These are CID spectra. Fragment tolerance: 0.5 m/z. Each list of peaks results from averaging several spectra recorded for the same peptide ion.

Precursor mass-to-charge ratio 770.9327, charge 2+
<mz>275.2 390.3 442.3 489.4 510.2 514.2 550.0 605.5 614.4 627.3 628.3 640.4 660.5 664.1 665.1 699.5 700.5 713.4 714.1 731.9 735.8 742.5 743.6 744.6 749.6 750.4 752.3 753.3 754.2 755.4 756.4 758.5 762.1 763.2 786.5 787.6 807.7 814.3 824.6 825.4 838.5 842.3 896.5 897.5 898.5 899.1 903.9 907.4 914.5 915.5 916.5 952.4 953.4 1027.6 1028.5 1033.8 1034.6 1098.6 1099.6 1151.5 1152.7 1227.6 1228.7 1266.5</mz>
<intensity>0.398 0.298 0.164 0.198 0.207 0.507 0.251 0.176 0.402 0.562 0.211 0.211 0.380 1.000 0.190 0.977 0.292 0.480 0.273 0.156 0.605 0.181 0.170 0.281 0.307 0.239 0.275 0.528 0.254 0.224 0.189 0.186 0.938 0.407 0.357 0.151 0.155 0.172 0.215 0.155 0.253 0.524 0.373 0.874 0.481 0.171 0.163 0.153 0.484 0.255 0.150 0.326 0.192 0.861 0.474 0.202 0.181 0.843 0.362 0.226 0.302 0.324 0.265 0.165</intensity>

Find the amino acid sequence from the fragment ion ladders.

For precursor m/z 770.9327 and charge 2+: neutral mass 1539.851 Da.

y-ion series, C-terminus onward, starting at 19.018 (water plus a proton):
y2 275.2: +256.2 = possibly K/Q + K/Q
y3 390.3: +115.1 = D
y4 489.4: +99.1 = V
y6 699.5: +210.1 = a gap (could be L/I + P, in either order)
y7 786.5: +87.0 = S
y8 914.5: +128.0 = K/Q
y9 1027.6: +113.1 = L/I
y10 1098.6: +71.0 = A
y11 1227.6: +129.0 = E
The gap from the last y ion to the whole peptide (MH+) is 313.3, which corresponds to an unresolved gap

We read the b series from the N-terminus, starting from a proton (1.007):
b? 514.2: +513.2 = an unresolved gap
b? 627.3: +113.1 = L/I
b? 755.4: +128.1 = K/Q
b? 842.3: +86.9 = S
b? 1151.5: +309.2 = an unresolved gap
b? 1266.5: +115.0 = D
From the last b ion to the whole peptide (MH+ - H2O): 256.3 = possibly K/Q + K/Q

These singly charged ions give only part of the sequence: {313.3}EAL(K/Q)S{210.1}VD{256.2}. Mass does not tell L from I, so L stands for either.

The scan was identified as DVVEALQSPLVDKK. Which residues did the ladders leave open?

- DVV: calculated 313.164, observed 313.3
- PL: calculated 210.137, observed 210.1
- KK: calculated 256.190, observed 256.2
The whole peptide comes to 1539.851 Da, against 1539.851 measured.

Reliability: near certain
Peak annotations: 664.1 -> y12++, 699.5 -> y6, 762.1 -> precursor-H2O++, 1027.6 -> y9, 1098.6 -> y10, 627.3 -> b6, 842.3 -> b8, 514.2 -> b5, 914.5 -> y8, 713.4 -> y13++, 1028.5 -> y9 iso1, 614.4 -> y11++, 275.2 -> y2, 1099.6 -> y10 iso1, 786.5 -> y7, 1227.6 -> y11, 390.3 -> y3, 700.5 -> y6 iso1, 1228.7 -> y11 iso1, 915.5 -> y8 iso1, 550.0 -> y10++, 1151.5 -> b11, 755.4 -> b7, 628.3 -> b6 iso1, 489.4 -> y4, 605.5 -> y11-H2O++, 1266.5 -> b12, 787.6 -> y7 iso1